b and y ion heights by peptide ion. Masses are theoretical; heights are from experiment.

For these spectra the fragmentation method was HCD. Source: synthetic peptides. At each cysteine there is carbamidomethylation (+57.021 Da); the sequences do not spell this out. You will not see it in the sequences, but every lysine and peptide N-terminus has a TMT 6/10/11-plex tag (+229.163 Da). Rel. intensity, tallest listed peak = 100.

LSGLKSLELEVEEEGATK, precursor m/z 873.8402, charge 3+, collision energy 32
* 343.254, 22 "b1"
* 376.276, 38 "y1"
* 477.323, 25 "y2"
* 522.845, 9 "b6++"
* 548.361, 13 "y3"
* 579.387, 13 "b7++"
* 605.382, 44 "y4"
* 643.908, 42 "b8++"
* 700.450, 36 "b9++"
* 734.425, 38 "y5"
* 764.971, 100 "b10++"
* 814.505, 60 "b11++"
* 863.467, 26 "y6"
* 879.027, 44 "b12++"
* 943.548, 40 "b13++"
* 992.510, 34 "y7"
* 1008.069, 47 "b14++"
* 1036.580, 16 "b15++"
* 1072.099, 13 "b16++"
* 1091.578, 14 "y8"
* 1139.133, 14 "y17++"
* 1220.621, 9 "y9"

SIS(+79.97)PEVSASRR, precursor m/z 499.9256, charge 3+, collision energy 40
* 166.114, 2 "y2++"
* 175.119, 100 "y1"
* 209.630, 3 "y3++"
* 245.148, 6 "y4++"
* 288.664, 28 "y5++"
* 317.202, 33 "b1"
* 331.220, 2 "y2"
* 338.198, 94 "y6++"
* 402.720, 3 "y7++"
* 418.252, 10 "y3"
* 430.286, 22 "b2"
* 451.246, 78 "y8++"
* 489.289, 14 "y4"
* 576.321, 40 "y5"
* 675.390, 13 "y6"
* 804.432, 3 "y7"
* 823.380, 5 "b5"

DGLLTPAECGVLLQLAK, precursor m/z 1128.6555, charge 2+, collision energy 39
* 345.197, 100 "b1"
* 376.276, 40 "y1"
* 402.219, 11 "b2"
* 447.313, 21 "y2"
* 515.303, 34 "b3"
* 560.397, 15 "y3"
* 628.387, 24 "b4"
* 688.456, 12 "y4"
* 729.434, 28 "b5"
* 801.540, 9 "y5"
* 897.524, 8 "b7"
* 914.624, 11 "y6"
* 1026.567, 6 "b8"
* 1243.619, 6 "b10"
* 1342.687, 9 "b11"

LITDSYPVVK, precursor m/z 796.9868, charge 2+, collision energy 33
* 343.254, 58 "b1"
* 376.276, 59 "y1"
* 456.338, 42 "b2"
* 475.344, 30 "y2"
* 557.386, 16 "b3"
* 574.413, 5 "y3"
* 671.465, 100 "y4"
* 672.413, 76 "b4"
* 759.445, 34 "b5"
* 834.529, 21 "y5"
* 921.561, 59 "y6"
* 922.508, 53 "b6"
* 1019.561, 5 "b7"
* 1036.588, 12 "y7"
* 1118.630, 18 "b8"
* 1137.635, 39 "y8"
* 1217.698, 18 "b9"
* 1250.719, 31 "y9"

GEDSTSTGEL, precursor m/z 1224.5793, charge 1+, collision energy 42
* 287.192, 23 "b1"
* 416.234, 27 "b2"
* 531.261, 100 "b3"
* 618.293, 23 "b4"
* 719.341, 10 "b5"
* 806.373, 5 "b6"

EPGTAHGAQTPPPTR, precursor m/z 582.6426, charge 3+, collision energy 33
* 175.119, 9 "y1"
* 235.640, 2 "y4++"
* 284.166, 12 "y5++"
* 359.213, 15 "b1"
* 373.219, 4 "y3"
* 398.719, 1 "y7++"
* 411.719, 54 "b6++"
* 440.230, 74 "b7++"
* 462.749, 2 "y9++"
* 470.272, 12 "y4"
* 475.748, 54 "b8++"
* 513.287, 2 "b3"
* 531.278, 29 "y10++"
* 539.778, 64 "b9++"
* 566.797, 2 "y11++"
* 567.325, 100 "y5"
* 590.301, 36 "b10++"
* 614.335, 11 "b4"
* 617.320, 2 "y12++"
* 638.828, 4 "b11++"
* 668.373, 31 "y6"
* 685.372, 56 "b5"
* 694.357, 11 "y14++"
* 786.404, 1 "b14++"
* 796.431, 19 "y7"
* 822.431, 7 "b6"
* 867.468, 11 "y8"
* 924.490, 35 "y9"
* 950.489, 2 "b8"
* 1061.549, 1 "y10"

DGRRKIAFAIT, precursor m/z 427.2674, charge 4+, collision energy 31
* 120.066, 26 "y1"
* 233.150, 2 "y2"
* 345.197, 18 "b1"
* 419.271, 2 "b7+++"
* 454.624, 18 "y10+++"
* 468.294, 20 "b8+++"
* 491.973, 100 "b9+++"
* 529.668, 21 "b10+++"
* 701.938, 2 "b8++"
* 737.456, 8 "b9++"

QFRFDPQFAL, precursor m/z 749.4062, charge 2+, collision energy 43
* 132.102, 6 "y1"
* 203.139, 5 "y2"
* 358.229, 53 "b1"
* 462.250, 100 "b5++"
* 505.297, 28 "b2"
* 510.777, 3 "b6++"
* 574.806, 10 "b7++"
* 575.319, 9 "y5"
* 648.340, 2 "b8++"
* 661.398, 2 "b3"
* 808.467, 2 "b4"
* 923.494, 10 "b5"
* 1148.605, 2 "b7"

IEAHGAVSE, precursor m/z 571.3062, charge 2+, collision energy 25
* 148.060, 1 "y1"
* 235.092, 9 "y2"
* 334.161, 3 "y3"
* 340.700, 3 "b4++"
* 369.211, 12 "b5++"
* 404.729, 76 "b6++"
* 454.264, 100 "b7++"
* 462.219, 3 "y5"
* 472.297, 4 "b2"
* 497.780, 34 "b8++"
* 543.334, 2 "b3"
* 670.315, 2 "y7"
* 680.393, 9 "b4"
* 737.414, 3 "b5"
* 808.451, 6 "b6"
* 907.520, 3 "b7"

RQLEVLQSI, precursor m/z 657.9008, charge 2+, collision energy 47
* 132.102, 25 "y1"
* 219.134, 16 "y2"
* 378.732, 100 "b4++"
* 386.271, 22 "b1"
* 428.266, 16 "b5++"
* 484.808, 7 "b6++"
* 514.330, 4 "b2"
* 548.837, 3 "b7++"
* 627.414, 7 "b3"
* 688.388, 9 "y6"
* 756.457, 52 "b4"
* 855.525, 16 "b5"
* 929.530, 2 "y8"
* 968.609, 4 "b6"

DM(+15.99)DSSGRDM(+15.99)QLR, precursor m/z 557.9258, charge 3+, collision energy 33
* 175.119, 25 "y1"
* 345.197, 12 "b1"
* 533.259, 100 "y9++"
* 555.240, 19 "b8++"
* 563.297, 12 "y4"
* 607.260, 31 "b3"

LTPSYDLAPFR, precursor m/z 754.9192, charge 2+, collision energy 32
* 175.119, 20 "y1"
* 343.254, 47 "b1"
* 419.240, 13 "y3"
* 444.302, 53 "b2"
* 490.277, 7 "y4"
* 603.361, 100 "y5"
* 628.387, 7 "b4"
* 718.388, 3 "y6"
* 791.450, 3 "b5"
* 881.452, 3 "y7"
* 906.477, 70 "b6"
* 968.484, 3 "y8"
* 1019.561, 13 "b7"
* 1065.536, 57 "y9"
* 1090.598, 30 "b8"
* 1166.584, 33 "y10"
* 1334.719, 7 "b10"

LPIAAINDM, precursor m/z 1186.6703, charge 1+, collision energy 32
* 343.254, 100 "b1"
* 379.128, 6 "y3"
* 440.307, 19 "b2"
* 553.391, 46 "b3"
* 624.428, 71 "b4"
* 634.286, 4 "y6"
* 695.465, 92 "b5"
* 808.549, 42 "b6"
* 844.423, 29 "y8"
* 922.592, 19 "b7"
* 1037.619, 36 "b8"

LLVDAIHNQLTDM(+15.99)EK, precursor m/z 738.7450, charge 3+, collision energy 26
* 343.254, 5 "b1"
* 376.276, 18 "y1"
* 456.338, 3 "b2"
* 491.260, 1 "y6++"
* 496.311, 43 "b7++"
* 505.318, 14 "y2"
* 553.332, 52 "b8++"
* 555.289, 1 "y7++"
* 555.407, 3 "b3"
* 612.311, 10 "y8++"
* 617.361, 100 "b9++"
* 652.354, 27 "y3"
* 670.434, 29 "b4"
* 673.903, 92 "b10++"
* 680.840, 46 "y9++"
* 724.427, 31 "b11++"
* 737.382, 2 "y10++"
* 741.471, 15 "b5"
* 767.381, 26 "y4"
* 772.901, 28 "y11++"
* 781.941, 49 "b12++"
* 830.414, 2 "y12++"
* 854.555, 50 "b6"
* 868.428, 58 "y5"
* 879.948, 3 "y13++"
* 919.980, 14 "b14++"
* 936.490, 6 "y14++"
* 981.512, 29 "y6"
* 991.614, 12 "b7"
* 1105.657, 2 "b8"
* 1109.571, 14 "y7"
* 1223.614, 19 "y8"
* 1360.673, 2 "y9"